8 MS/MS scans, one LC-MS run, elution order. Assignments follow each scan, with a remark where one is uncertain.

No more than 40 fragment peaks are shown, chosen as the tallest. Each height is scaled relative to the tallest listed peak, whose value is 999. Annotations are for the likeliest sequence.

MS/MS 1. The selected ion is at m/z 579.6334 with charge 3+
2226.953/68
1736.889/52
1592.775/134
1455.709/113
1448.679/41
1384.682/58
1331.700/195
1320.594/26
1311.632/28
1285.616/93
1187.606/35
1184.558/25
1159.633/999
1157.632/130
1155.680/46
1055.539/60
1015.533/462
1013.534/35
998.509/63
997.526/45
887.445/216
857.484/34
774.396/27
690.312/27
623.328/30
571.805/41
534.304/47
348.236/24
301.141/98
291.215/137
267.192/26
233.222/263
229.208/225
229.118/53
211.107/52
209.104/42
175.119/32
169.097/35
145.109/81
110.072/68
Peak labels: y1 (291.215), y9 (1055.539), y10 (1184.558), y11 (1285.616), y12 (1384.682), y13 (1455.709), precursor (1736.889), H immonium (110.072), intact tag (145.109)
Call: [iTRAQ4plex]-HAVTEASPMLGGEK[iTRAQ4plex] plus a sodium ion in place of a proton (+21.982 Da), site not determined
Match confidence: low
Precursor neutral mass: 1735.878 Da

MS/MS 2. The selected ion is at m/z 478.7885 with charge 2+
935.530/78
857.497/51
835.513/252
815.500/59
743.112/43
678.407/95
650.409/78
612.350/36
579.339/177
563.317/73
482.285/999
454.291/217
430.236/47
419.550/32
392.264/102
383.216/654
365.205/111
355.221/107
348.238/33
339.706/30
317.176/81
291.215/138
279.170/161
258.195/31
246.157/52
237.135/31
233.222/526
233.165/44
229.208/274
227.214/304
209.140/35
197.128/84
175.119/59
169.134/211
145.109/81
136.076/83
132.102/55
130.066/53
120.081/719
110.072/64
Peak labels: y1 (132.102), y2 (279.170), b1 (246.157), b2 (383.216), b3 (482.285), b4 (579.339), b5 (678.407), b5++ (339.706), b2-H2O (365.205), a2 (355.221), a3 (454.291), a5 (650.409), internal VP-CO (169.134), internal VP (197.128), internal HV-CO (209.140), internal HV (237.135), H immonium (110.072), F immonium (120.081), intact tag (145.109)
Call: [iTRAQ4plex]-THVPVFI
Match confidence: very high
Precursor mass error: +1.2 ppm
Explained intensity: 62%
Precursor neutral mass: 955.562 Da
Cleavage: one end was not made by the enzyme

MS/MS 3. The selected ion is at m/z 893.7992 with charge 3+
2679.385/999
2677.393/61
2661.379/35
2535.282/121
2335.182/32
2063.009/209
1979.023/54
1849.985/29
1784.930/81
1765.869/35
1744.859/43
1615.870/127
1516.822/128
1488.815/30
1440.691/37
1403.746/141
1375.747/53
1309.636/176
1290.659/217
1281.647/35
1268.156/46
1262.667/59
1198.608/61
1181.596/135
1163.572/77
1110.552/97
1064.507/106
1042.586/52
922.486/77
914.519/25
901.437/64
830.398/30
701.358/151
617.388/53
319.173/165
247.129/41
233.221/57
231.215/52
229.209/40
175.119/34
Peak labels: y1 (175.119), y3 (319.173), y7 (701.358), y8 (830.398), y9 (901.437), y10 (1064.507), y11 (1163.572), y16 (1765.869), y19 (2063.009), y20 (2335.182), b3 (617.388), b6 (914.519), b7 (1042.586), b9 (1290.659), b10 (1403.746), b11 (1516.822), b12 (1615.870), b14 (1849.985), b15 (1979.023), a9 (1262.667), a10 (1375.747), precursor (2679.385)
Call: [iTRAQ4plex]-AEK[iTRAQ4plex]PAEQPELIVYAEPVADGSR and a sodium ion in place of a proton (+21.982 Da), position not fixed by the fragments
Match confidence: high
Precursor neutral mass: 2678.376 Da

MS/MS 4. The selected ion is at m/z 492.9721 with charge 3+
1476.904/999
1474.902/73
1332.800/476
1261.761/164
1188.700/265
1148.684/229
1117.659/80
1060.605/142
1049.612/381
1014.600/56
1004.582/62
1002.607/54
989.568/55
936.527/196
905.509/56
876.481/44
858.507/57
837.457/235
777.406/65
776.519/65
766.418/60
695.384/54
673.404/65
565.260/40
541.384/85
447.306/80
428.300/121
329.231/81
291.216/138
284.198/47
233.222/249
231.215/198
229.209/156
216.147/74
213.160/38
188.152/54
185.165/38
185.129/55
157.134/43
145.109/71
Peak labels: y1 (291.216), y3 (447.306), y5 (695.384), y6 (766.418), y7 (837.457), y8 (936.527), y9 (1049.612), y10 (1148.684), y11 (1261.761), b1 (216.147), b2 (329.231), b3 (428.300), b4 (541.384), a1 (188.152), precursor (1476.904), internal LVA (284.198), intact tag (145.109)
Call: [iTRAQ4plex]-ALVLVAAPEGVK[iTRAQ4plex] with a sodium ion in place of a proton (+21.982 Da) (unlocalised)
Match confidence: high
Precursor neutral mass: 1475.894 Da

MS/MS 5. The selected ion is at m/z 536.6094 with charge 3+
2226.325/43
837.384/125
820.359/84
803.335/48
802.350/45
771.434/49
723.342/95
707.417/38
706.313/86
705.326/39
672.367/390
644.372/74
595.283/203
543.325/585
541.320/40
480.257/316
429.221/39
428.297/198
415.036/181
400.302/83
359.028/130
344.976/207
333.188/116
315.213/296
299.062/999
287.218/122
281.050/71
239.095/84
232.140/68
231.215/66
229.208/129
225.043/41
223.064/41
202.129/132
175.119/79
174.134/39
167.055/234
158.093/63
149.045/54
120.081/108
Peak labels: y1 (175.119), y7++ (429.221), y1-NH3 (158.093), F immonium (120.081)
Call: [iTRAQ4plex]-VDGWFTENIPQR isolated at M+2
Match confidence: very low
Precursor neutral mass: 1606.806 Da (M+2 peak)

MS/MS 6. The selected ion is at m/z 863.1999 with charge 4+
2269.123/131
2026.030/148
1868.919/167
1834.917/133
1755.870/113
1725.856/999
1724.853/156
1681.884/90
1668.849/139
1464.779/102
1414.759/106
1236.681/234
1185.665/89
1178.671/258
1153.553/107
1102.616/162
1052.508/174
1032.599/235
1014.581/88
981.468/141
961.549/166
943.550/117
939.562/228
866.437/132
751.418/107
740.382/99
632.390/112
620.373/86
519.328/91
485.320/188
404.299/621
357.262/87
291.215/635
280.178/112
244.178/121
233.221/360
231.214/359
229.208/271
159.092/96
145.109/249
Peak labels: y1 (291.215), y7 (1178.671), y11 (1464.779), y13 (1668.849), y14 (1755.870), y17 (2026.030), y19 (2269.123), b6 (961.549), b7 (1032.599), b9 (1236.681), b11++ (740.382), b6-H2O (943.550), b7-H2O (1014.581), W immonium (159.092), intact tag (145.109)
Call: [iTRAQ4plex]-LK[iTRAQ4plex]NETSAFGWGVNSGFGGGDK[iTRAQ4plex]WEAQTK[iTRAQ4plex] isolated at M+2
Match confidence: moderate
Competing matches: [iTRAQ4plex]-LK[iTRAQ4plex]NETSAFGWGVN[Deamidated]SGFGGGDK[iTRAQ4plex]WEAQTK[iTRAQ4plex] isolated at M+1 (very low)
The 1 Da shift has two readings: isotope or deamidation.
Precursor neutral mass: 3448.770 Da (M+2 peak)

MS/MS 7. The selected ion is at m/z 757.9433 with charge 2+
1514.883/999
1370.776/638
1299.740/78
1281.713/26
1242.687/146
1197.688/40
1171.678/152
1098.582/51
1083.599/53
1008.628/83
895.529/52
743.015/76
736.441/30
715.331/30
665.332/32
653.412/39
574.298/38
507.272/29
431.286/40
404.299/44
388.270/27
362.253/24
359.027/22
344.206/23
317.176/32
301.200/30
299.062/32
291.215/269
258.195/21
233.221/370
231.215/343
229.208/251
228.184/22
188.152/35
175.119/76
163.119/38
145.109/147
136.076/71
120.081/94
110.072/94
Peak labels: y1 (291.215), y2 (404.299), y6 (895.529), y7 (1008.628), y8 (1171.678), y9 (1299.740), b2 (344.206), b3 (507.272), y9-H2O (1281.713), a1 (188.152), precursor (1514.883), Y immonium (136.076), intact tag (145.109)
Call: [iTRAQ4plex]-AQYLLENLLK[iTRAQ4plex] plus a sodium ion in place of a proton (+21.982 Da), site not determined
Match confidence: high
Precursor neutral mass: 1513.872 Da

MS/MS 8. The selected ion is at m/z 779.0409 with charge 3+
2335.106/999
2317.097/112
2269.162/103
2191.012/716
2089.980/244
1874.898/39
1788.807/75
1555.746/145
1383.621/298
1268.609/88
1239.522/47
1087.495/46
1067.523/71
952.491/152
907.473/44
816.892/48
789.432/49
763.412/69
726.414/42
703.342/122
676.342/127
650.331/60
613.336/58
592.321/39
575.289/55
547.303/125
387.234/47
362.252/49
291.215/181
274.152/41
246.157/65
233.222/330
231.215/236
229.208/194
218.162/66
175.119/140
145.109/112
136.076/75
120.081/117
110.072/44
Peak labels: y1 (175.119), y4 (547.303), y4++ (274.152), y5 (676.342), y6 (789.432), y7 (952.491), y8 (1067.523), y13++ (816.892), y15 (1874.898), y17 (2089.980), b1 (246.157), b4 (575.289), b5 (703.342), b10 (1268.609), b11 (1383.621), b14 (1788.807), a1 (218.162), precursor (2335.106), F immonium (120.081), Y immonium (136.076), intact tag (145.109)
Call: [iTRAQ4plex]-TSQNQPLAFDDYLEMLQR and a sodium ion in place of a proton (+21.982 Da), position not fixed by the fragments
Match confidence: high
Precursor neutral mass: 2334.101 Da

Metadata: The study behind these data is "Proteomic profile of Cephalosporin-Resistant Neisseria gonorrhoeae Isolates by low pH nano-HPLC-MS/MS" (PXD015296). Organism: Neisseria gonorrhoeae. Recorded for this sample: material: cells; medium: GC agar; time: 20 h growth; extract: whole-cell lysate, tryptic peptides; itraq channels: reference strain ATCC 49226 (114) and three cephalosporin-resistant clinical isolates (115, 116, 117). Protease: trypsin. Data were collected on Q Exactive.